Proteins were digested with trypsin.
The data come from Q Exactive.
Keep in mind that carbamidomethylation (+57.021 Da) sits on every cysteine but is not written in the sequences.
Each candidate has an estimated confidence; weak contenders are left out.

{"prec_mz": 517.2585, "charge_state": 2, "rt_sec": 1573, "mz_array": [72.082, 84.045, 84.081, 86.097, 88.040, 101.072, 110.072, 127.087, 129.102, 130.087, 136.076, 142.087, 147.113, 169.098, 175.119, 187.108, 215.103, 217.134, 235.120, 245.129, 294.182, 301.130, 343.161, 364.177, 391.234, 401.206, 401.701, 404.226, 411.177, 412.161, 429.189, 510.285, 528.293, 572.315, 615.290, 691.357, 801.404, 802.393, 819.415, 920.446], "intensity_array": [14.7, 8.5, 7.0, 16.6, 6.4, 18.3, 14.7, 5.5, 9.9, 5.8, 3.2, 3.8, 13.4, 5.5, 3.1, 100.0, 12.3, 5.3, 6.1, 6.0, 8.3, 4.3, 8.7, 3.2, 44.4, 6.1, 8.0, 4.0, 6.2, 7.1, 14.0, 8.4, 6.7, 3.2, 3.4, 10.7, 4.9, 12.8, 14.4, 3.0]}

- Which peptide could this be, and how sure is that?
  DVQYHPFK
Probability correct: 0.99

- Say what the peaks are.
  72.082 imm. V; 84.045 imm. Q-NH3; 84.081 imm. K-NH3; 88.040 a1; 101.072 imm. Q; 110.072 imm. H; 129.102 y1-H2O; 130.087 y1-NH3; 136.076 imm. Y; 147.113 y1; 187.108 a2; 215.103 b2; 217.134 internal-PF-CO; 235.120 internal-HP; 245.129 internal-PF; 294.182 y2; 301.130 internal-YH; 343.161 b3; 391.234 y3; 401.701 y6-NH3²⁺; 429.189 internal-QYH; 510.285 y4-H2O; 528.293 y4; 691.357 y5; 802.393 y6-NH3; 819.415 y6

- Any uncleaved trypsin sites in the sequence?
  None present.

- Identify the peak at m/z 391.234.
  m/z 391.234 = y3; the last 3 residues (PFK), charge 1+.

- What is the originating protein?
  Large ribosomal subunit protein bL25 (rplY, A0AA89CFC5, Burkholderia cepacia), residues 75 to 82; the same sequence is also encoded elsewhere (other genes: 1).